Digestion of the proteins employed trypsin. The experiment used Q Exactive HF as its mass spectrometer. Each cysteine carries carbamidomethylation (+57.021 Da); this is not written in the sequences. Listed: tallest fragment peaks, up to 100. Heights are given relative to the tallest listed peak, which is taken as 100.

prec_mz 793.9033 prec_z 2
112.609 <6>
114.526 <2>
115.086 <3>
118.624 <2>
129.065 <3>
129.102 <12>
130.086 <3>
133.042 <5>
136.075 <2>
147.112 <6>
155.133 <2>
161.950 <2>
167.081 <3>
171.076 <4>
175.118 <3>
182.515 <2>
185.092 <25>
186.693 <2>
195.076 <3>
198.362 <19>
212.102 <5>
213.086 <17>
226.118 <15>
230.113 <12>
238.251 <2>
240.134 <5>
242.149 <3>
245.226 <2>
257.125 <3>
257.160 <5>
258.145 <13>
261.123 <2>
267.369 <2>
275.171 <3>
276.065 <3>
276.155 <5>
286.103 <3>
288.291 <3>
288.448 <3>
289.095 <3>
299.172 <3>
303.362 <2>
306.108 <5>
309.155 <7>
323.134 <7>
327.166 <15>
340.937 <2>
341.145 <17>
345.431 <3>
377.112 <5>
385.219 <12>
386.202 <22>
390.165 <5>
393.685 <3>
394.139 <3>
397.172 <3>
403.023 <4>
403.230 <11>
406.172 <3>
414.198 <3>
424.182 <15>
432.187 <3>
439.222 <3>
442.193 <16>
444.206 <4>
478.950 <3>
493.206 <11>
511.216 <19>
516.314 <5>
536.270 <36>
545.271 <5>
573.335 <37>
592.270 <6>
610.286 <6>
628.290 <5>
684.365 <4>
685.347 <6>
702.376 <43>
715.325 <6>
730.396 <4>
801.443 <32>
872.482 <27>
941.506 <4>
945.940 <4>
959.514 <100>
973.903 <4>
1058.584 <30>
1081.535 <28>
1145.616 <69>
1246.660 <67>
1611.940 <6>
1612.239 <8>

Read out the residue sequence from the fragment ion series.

With a charge of 2+, the precursor at m/z 793.9033 amounts to 1585.792 Da as a neutral molecule.

y series read C-terminus first; origin at water plus a proton (19.018):
y1 147.112: +128.094 = K
y2 275.171: +128.059 = Q
y3 403.230: +128.059 = Q
y4 516.314: +113.084 = L/I
y5 573.335: +57.021 = G
y6 702.376: +129.041 = E
y7 801.443: +99.067 = V
y8 872.482: +71.039 = A
y9 959.514: +87.032 = S
y10 1058.584: +99.070 = V
y11 1145.616: +87.032 = S
y12 1246.660: +101.044 = T
What is left from the last y ion to MH+: 340.14 = an unresolved gap

The b ladder begins at 1.007 (a proton) and is read from the N-terminus:
b2 213.086: +212.079 = a gap that fits D + P (order open)
b3 341.145: +128.059 = Q
b4 442.193: +101.048 = T
b(n) 628.290: +186.097 = a gap that fits W, or S + V (order open)
b(n) 715.325: +87.035 = S

Together the steps give [212.079 Da]QTSVSAVEGLQQK, with each open stretch written as its mass. Any L could be I.

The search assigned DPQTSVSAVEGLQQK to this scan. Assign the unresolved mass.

- DP: calculated 212.080, observed 212.079
The peptide's calculated mass is 1585.795 Da.

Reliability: secure, 99%
Matched peaks:
959.514 y9
1145.616 y11
1246.660 y12
702.376 y6
573.335 y5
801.443 y7
1058.584 y10
872.482 y8
185.092 a2
386.202 y3-17
511.216 b5-18
341.145 b3
213.086 b2
442.193 b4
327.166 int PQT
424.182 b4-18
226.118 int PQ
258.145 y2-17
230.113 int QT
385.219 y3-18
129.102 y1-18
403.230 y3
323.134 b3-18
309.155 int PQT-18
147.112 y1
685.347 y6-17
610.286 b6-18
715.325 b7
257.160 y2-18
516.314 y4
212.102 int QT-18
628.290 b6
684.365 y6-18
941.506 y9-18
130.086 y1-17
275.171 y2
414.198 a4
299.172 int GLQ
195.076 b2-18
257.125 int QQ
242.149 int LQ